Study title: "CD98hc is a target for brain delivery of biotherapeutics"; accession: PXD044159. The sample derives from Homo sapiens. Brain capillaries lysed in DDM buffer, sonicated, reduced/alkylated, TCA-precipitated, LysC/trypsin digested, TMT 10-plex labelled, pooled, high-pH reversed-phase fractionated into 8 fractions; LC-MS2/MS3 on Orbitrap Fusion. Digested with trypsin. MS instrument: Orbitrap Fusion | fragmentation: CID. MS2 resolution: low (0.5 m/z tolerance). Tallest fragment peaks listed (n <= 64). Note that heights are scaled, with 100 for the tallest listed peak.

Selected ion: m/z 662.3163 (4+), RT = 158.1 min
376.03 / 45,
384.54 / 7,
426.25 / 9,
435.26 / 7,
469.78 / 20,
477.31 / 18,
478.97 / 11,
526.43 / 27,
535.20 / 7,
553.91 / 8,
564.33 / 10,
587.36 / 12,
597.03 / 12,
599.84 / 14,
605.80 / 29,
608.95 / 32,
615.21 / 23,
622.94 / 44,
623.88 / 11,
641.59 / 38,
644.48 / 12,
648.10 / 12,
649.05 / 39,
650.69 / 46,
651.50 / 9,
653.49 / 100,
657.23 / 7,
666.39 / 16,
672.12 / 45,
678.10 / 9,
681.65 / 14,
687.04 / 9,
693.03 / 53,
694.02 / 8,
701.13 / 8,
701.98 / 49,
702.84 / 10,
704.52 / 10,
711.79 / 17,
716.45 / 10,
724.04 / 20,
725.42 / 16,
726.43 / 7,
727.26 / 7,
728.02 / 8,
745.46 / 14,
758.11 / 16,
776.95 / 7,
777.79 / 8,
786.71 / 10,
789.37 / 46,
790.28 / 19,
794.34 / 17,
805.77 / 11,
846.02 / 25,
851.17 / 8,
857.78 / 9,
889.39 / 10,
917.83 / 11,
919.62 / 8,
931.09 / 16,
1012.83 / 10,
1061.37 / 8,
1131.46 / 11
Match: FGSYC(cam)PTTC(cam)GIADFLSTYQTK(tmt) [99%]
Precursor error: +0.6 ppm
Share of listed intensity explained: 33%
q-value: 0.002
Protein: Fibrinogen gamma chain (FGG, P02679)
Measured neutral mass: 2645.236 Da
Stretches of unproven order: F1-C5, P6-T7, T8-G10, T17-Q19
Fragment annotation:
701.98: y10++
789.37: b14++
376.03: y1
622.94: b11++
608.95: y8++
846.02: b15++
615.21: b5
477.31: y2
666.39: y9++
931.09: b17-H2O++
587.36: y3-H2O or a5
478.97: y6++
1131.46: b10
917.83: y14++
889.39: b16++
777.79: y12-H2O++
535.20: y7++
435.26: y5++